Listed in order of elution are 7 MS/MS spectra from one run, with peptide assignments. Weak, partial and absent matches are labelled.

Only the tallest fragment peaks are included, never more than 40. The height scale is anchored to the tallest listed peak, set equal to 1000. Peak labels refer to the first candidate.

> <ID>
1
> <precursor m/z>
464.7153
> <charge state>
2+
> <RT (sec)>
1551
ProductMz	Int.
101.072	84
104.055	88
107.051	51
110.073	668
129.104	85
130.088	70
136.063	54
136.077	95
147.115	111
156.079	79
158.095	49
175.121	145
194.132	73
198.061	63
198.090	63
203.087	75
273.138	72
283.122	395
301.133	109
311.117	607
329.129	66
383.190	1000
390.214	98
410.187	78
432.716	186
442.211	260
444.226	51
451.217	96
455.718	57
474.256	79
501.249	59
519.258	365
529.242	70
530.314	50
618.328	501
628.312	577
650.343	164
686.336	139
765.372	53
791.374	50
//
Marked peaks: 147.115 y(1) +K, 650.343 y(6), 130.088 y(1)-NH3, 104.055 imm(M)
Sequence: M(+15.99)MDSTTVK, weak / MM(+15.99)DSTTVK, weak
Localization is not certain.

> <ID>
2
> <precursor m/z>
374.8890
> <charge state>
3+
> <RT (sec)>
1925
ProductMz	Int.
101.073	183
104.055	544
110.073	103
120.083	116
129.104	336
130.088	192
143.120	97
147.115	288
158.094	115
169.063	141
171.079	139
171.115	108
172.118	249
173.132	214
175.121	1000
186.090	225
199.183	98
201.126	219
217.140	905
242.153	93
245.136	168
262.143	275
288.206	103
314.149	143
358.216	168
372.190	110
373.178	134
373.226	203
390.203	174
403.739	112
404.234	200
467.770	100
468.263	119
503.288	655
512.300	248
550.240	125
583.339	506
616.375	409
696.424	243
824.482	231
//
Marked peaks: 175.121 y(1) +R, 288.206 y(2) +I, 512.300 y(4) +SH, 583.339 y(5) +A, 696.424 y(6) +I, 824.482 y(7) +Q, 171.115 b(2) +IG, 158.094 y(1)-NH3, 403.739 y(7)-H2O^2, 404.234 y(7)-NH3^2, 467.770 y(8)-H2O^2, 468.263 y(8)-NH3^2, 143.120 a(2), 314.149 int. GQQ, 101.073 imm(Q), 110.073 imm(H)
Sequence: IGQQIASHIR, very strong
Mods: none | Elemental formula: C48H83N17O14

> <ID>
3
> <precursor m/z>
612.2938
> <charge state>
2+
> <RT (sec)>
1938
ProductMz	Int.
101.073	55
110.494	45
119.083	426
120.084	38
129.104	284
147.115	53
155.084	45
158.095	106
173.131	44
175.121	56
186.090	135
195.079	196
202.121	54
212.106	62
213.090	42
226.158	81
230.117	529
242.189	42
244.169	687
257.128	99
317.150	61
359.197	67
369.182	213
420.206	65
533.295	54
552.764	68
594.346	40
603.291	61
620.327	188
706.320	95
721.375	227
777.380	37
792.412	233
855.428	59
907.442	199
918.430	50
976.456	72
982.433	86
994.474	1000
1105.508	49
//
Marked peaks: 175.121 y(1) +R, 420.206 y(3) +NM, 533.295 y(4) +L, 620.327 y(5) +S, 721.375 y(6) +T, 792.412 y(7) +A, 907.442 y(8) +D, 994.474 y(9) +S, 230.117 b(2) +TQ, 317.150 b(3) +S, 918.430 b(9), 158.095 y(1)-NH3, 976.456 y(9)-H2O, 1105.508 y(10)-NH3, 552.764 y(10)-H2O^2, 212.106 b(2)-H2O, 213.090 b(2)-NH3, 202.121 a(2), 603.291 p-H2O^2, 101.073 imm(Q)
Sequence: TQSDATSLNMR, very strong
Mods: none | Elemental formula: C47H82N16O20S

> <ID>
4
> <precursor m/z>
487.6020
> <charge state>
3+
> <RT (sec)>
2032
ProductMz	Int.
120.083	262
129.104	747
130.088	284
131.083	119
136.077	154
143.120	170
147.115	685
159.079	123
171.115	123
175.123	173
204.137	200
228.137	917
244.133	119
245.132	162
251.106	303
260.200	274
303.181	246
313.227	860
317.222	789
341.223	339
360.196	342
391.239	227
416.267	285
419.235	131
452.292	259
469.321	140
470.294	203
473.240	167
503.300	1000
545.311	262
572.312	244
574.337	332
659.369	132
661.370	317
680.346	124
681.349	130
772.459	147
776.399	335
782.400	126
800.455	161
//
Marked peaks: 175.123 y(1) +R, 303.181 y(2) +Q, 416.267 y(3) +L, 503.300 y(4) +S, 574.337 y(5) +A, 661.370 y(6) +S, 776.399 y(7) +D, 473.240 b(4), 572.312 b(5) +V
Sequence: TNKEVLDSASLQR, very strong
Mods: none | Elemental formula: C60H105N19O23

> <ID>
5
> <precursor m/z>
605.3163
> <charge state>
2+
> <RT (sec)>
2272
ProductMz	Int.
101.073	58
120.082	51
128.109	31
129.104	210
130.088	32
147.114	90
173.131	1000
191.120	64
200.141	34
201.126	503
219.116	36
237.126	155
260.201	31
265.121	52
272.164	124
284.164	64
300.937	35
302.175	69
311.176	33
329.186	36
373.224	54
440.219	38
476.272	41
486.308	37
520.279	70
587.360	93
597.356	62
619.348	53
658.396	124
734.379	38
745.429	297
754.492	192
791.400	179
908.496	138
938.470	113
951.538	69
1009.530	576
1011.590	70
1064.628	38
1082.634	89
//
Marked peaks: 147.114 y(1) +K, 520.279 y(5), 619.348 y(6) +V, 734.379 y(7) +D, 791.400 y(8) +G, 938.470 y(9) +F, 201.126 b(2) +TV, 272.164 b(3) +A, 129.104 y(1)-H2O, 130.088 y(1)-NH3, 329.186 y(3)-NH3, 173.131 a(2), 191.120 int. AF-CO, 219.116 int. AF, 101.073 imm(Q), 120.082 imm(F)
Sequence: TVAFGDVSSQAK, very strong
Mods: none | Elemental formula: C52H84N14O19
Probably mixed in: KAEQPVLNALK, charge 2, m/z 605.87; its peaks: 200.141 b(2), 260.201 y(2), 754.492 y(7), 951.538 b(9), 1011.590 y(9), 1064.628 b(10), 1082.634 y(10)

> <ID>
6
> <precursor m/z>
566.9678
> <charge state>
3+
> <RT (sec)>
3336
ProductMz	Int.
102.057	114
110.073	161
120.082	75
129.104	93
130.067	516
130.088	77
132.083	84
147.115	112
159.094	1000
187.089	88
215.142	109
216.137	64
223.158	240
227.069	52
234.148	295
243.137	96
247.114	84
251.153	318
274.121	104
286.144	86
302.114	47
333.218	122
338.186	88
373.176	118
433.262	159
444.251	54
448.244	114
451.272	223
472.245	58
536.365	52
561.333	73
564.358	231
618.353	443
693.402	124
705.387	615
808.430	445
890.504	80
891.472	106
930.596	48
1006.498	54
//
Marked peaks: 147.115 y(1) +K, 234.148 y(2) +S, 333.218 y(3) +V, 448.244 y(4) +D, 561.333 y(5) +L, 618.353 y(6) +G, 705.387 y(7) +S, 891.472 y(8) +W, 1006.498 y(9) +D, 251.153 b(2) +HI, 338.186 b(3) +S, 451.272 b(4) +I, 564.358 b(5) +L, 693.402 b(6) +E, 808.430 b(7) +D, 129.104 y(1)-H2O, 130.088 y(1)-NH3, 216.137 y(2)-H2O, 433.262 b(4)-H2O, 223.158 a(2), 536.365 a(5), 215.142 int. LE-CO, 243.137 int. LE, 274.121 int. WS, 286.144 int. GLD, 373.176 int. SGLD, 102.057 imm(E), 110.073 imm(H), 159.094 imm(W)
Sequence: HISILEDWSGLDVSK, very strong
Mods: none | Elemental formula: C76H119N19O25

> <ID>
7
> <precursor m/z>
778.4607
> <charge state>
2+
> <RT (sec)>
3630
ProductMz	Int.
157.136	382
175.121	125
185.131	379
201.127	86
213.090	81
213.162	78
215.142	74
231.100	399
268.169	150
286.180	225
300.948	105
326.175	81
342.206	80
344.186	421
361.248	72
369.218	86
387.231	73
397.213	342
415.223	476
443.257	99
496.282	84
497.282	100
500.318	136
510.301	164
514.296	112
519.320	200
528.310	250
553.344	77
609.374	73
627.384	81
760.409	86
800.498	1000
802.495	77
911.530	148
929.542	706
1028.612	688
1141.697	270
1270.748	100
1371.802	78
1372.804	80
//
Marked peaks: 361.248 y(3) +LTK, 519.320 y(5) +SA, 800.498 y(8) +PAI, 929.542 y(9) +E, 1028.612 y(10) +V, 1141.697 y(11) +L, 1270.748 y(12) +E, 1371.802 y(13) +T, 185.131 b(2) +AI, 286.180 b(3) +T, 415.223 b(4) +E, 528.310 b(5) +L, 627.384 b(6) +V, 911.530 y(9)-H2O, 268.169 b(3)-H2O, 397.213 b(4)-H2O, 510.301 b(5)-H2O, 609.374 b(6)-H2O, 157.136 a(2), 387.231 a(4), 500.318 a(5), 201.127 int. IS, 213.090 int. TE-H2O, 213.162 int. LV, 215.142 int. IT, 231.100 int. TE, 326.175 int. VEP, 342.206 int. ELV, 344.186 int. ITE, 369.218 int. PAIS, 443.257 int. TELV, 553.344 int. PAISAL, 1372.804 y(13) isotope
Sequence: AITELVEPAISALTK, very strong
Mods: none | Elemental formula: C70H122N16O23

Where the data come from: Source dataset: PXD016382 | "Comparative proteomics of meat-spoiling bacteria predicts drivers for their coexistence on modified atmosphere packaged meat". Conditions of this sample: material: bacterial cells; medium: meat simulation medium; time: exponential growth phase. Enzymatic digestion was performed using trypsin. The instrument in this experiment was Q Exactive HF-X; ions were fragmented by HCD.